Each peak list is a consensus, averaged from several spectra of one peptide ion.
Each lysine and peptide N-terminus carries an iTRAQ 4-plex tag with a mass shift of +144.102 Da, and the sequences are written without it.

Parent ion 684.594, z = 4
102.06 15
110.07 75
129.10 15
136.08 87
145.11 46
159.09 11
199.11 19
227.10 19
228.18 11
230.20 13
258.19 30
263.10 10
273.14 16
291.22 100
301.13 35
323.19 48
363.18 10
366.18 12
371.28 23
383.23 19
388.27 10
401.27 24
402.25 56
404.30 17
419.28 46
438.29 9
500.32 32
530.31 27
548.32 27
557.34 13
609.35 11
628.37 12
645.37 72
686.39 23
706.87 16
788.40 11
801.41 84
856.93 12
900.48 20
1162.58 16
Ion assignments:
- 291.22: y1 +K
- 419.28: y2 +Q
- 548.32: y3 +E
- 645.37: y4 +P
- 323.19: y4(2+)
- 258.19: b1 +I
- 371.28: b2 +I
- 500.32: b3 +E
- 557.34: b4 +G
- 686.39: b5 +E
- 801.41: b6 +D
- 900.48: b7 +V
- 1162.58: b9 +FD
- 706.87: b11(2+) +LH
- 788.40: b12(2+) +Y
- 856.93: b13(2+) +H
- 401.27: y2-H2O
- 402.25: y2-NH3
- 530.31: y3-H2O
- 230.20: a1
- 199.11: int(PE-CO)
- 227.10: int(PE)
- 263.10: int(FD)
- 273.14: int(HY-CO)
- 301.13: int(HY)
- 366.18: int(DLH)
- 102.06: Imm-E
- 110.07: Imm-H
- 136.08: Imm-Y
- 145.11: whole tag
Candidate peptides:
1. IIEGEDVFDLHYHYTNPEQK (confident)
PTMs: only the fixed ones; Formula: C119[13C]6H183N29[15N]2O38; Monoisotopic mass: 2734.3482 Da; Explained intensity: 89%

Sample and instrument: The sample originates from Plasmodium falciparum. The technique used to fragment the peptides was HCD.